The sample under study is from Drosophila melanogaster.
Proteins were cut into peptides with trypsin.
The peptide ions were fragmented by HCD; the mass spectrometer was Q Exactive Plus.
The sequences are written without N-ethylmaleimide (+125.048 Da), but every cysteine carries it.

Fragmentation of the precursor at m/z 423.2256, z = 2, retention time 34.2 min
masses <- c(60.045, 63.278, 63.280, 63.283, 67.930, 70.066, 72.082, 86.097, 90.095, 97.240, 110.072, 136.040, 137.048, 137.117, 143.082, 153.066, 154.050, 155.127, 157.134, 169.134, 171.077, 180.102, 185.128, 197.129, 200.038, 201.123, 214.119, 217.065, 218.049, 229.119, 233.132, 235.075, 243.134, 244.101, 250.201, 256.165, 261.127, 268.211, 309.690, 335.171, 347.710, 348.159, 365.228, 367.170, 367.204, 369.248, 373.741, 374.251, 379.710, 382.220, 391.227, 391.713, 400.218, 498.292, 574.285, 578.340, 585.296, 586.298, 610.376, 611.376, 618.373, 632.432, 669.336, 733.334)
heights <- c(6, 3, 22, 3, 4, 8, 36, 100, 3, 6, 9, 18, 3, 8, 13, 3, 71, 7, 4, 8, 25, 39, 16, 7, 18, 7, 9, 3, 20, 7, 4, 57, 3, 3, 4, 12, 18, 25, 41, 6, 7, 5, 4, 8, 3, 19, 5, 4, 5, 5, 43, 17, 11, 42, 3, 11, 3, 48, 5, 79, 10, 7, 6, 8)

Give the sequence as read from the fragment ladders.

The neutral mass calculated from the precursor m/z 423.2256 and charge 2+ is 844.437 Da.

With water plus a proton (19.018) as the starting point, the y ladder from the C-terminus reads:
y1 185.128: +166.110 = R(+10.01)
y2 256.165: +71.037 = A
y3 369.248: +113.083 = L/I
y4 498.292: +129.044 = E
y5 611.376: +113.084 = L/I
The gap from the last y ion to the whole peptide (MH+) is 234.07, which corresponds to a gap (could be M(+15.99) + S, in either order)

b series, reading in from the N-terminus, initial value a proton (1.007):
b2 235.075: +234.068 = a gap (could be M(+15.99) + S, in either order)
b3 348.159: +113.084 = L/I

Combined: (234.068 Da)LELAR[Label:13C(6)15N(4)]. These steps give only the mass of each gap. Leu and Ile weigh the same, so both are written L.

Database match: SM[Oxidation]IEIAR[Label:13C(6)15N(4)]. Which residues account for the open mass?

234.068: SM[Oxidation], 234.067 by calculation
Total: 844.435 Da calculated, 844.437 Da from the precursor.

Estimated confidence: secure
Explained peaks: 86.097 imm. L/I, 611.376 y5, 235.075 b2, 391.227 p-CH4SO++, 498.292 y4, 171.077 b2-CH4SO, 369.248 y3, 185.128 y1, 256.165 y2, 347.710 y6-CH4SO++, 60.045 a1, 348.159 b3, 379.710 y6++, 217.065 b2-H2O